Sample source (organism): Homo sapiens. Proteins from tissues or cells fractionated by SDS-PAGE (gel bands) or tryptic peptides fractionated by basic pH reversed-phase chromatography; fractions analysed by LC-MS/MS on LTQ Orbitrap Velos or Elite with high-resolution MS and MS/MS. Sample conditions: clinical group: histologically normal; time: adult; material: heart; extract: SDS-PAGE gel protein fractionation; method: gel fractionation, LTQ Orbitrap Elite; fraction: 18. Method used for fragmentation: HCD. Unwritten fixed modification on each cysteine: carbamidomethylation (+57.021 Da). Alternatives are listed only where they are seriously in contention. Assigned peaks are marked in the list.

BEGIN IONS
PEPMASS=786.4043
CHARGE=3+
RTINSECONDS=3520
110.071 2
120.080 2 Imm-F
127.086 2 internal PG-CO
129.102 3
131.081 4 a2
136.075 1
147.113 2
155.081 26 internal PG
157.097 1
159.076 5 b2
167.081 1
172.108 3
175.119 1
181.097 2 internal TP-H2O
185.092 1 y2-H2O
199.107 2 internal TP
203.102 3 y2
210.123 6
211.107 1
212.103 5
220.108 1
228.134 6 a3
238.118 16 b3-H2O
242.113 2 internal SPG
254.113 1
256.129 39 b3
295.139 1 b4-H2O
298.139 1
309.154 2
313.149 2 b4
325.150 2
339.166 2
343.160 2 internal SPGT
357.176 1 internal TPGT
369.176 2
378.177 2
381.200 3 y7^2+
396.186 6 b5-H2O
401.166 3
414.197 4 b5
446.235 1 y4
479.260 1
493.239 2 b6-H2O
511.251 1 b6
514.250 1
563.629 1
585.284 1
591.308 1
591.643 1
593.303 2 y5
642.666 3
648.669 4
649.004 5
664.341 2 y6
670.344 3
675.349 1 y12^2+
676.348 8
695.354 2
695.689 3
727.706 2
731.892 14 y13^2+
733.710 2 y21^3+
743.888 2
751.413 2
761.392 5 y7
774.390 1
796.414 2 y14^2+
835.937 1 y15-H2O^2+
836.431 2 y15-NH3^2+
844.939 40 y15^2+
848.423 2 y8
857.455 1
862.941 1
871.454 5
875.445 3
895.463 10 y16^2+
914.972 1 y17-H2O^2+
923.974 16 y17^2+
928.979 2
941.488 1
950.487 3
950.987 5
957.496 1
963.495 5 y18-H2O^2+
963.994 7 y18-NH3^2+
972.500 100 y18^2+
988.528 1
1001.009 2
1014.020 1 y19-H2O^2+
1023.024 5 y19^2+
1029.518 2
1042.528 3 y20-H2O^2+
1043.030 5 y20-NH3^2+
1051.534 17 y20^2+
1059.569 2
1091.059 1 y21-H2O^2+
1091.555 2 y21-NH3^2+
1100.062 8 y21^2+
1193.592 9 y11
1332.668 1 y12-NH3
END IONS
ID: ASPGTPGTPELRPTFSPAFSRPS (confident)
PTMs: none; Error: +4.2 ppm; Explained intensity: 78%; Neutral mass: 2356.191 Da